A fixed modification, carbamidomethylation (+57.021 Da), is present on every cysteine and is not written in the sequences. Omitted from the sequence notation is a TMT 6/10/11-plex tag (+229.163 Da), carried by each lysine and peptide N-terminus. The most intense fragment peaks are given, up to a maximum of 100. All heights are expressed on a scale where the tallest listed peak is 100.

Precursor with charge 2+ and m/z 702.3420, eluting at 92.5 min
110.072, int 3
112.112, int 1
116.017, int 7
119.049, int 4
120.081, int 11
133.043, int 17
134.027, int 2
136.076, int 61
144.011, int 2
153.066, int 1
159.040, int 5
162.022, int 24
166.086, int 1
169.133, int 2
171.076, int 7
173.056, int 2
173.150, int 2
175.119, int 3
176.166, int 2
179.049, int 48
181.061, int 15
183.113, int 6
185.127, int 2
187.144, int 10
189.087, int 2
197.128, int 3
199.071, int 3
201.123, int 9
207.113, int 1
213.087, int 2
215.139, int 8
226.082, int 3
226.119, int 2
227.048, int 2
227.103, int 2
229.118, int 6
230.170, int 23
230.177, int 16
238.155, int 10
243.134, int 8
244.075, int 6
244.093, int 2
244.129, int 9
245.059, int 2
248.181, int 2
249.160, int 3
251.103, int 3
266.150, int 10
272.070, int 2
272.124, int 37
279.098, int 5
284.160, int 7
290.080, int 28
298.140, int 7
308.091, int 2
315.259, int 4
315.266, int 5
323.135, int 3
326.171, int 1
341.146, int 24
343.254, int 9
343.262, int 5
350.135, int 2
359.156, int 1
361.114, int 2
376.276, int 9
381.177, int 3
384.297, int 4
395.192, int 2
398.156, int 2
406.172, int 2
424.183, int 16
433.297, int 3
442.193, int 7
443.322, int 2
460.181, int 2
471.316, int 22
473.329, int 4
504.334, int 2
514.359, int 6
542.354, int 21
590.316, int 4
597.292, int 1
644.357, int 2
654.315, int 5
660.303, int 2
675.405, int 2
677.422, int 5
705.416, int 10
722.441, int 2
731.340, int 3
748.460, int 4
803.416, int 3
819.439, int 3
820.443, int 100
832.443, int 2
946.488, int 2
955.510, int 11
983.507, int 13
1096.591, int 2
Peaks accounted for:
| m/z | ion |
|---|---|
| 179.049 | y1 +C |
| 308.091 | y2 +E |
| 343.254 | b1 +I |
| 471.316 | b2 +Q |
| 542.354 | b3 +A |
| 705.416 | b4 +Y |
| 820.443 | b5 +D |
| 983.507 | b6 +Y |
| 1096.591 | b7 +L |
| 290.080 | y2-H2O |
| 803.416 | b5-NH3 |
| 315.259 | a1 |
| 443.322 | a2 |
| 514.359 | a3 |
| 677.422 | a4 |
| 955.510 | a6 |
| 215.139 | int. LE-CO |
| 243.134 | int. LE |
| 251.103 | int. YD-CO |
| 279.098 | int. YD |
| 350.135 | int. AYD |
| 133.043 | imm C(cam) |
| 136.076 | imm Y |
| 230.170 | intact tag |
ID: IQAYDYLEC [99%]
Modified residues: only the fixed ones; Monoisotopic mass: 1402.6642 Da; Bond coverage: 8 of 8; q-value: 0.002; From protein: Rho-related GTP-binding protein RhoB (RHOB, P62745); Organism: Homo sapiens; Measured neutral mass: 1402.669 Da; Order taken from the database: none

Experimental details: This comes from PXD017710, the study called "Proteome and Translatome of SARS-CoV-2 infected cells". Species: Homo sapiens. Conditions of this sample: run type: fraction series; material: cells; fraction: 2. Protein digestion was performed with trypsin. Tandem mass spectra were obtained on Q Exactive HF by means of HCD fragmentation.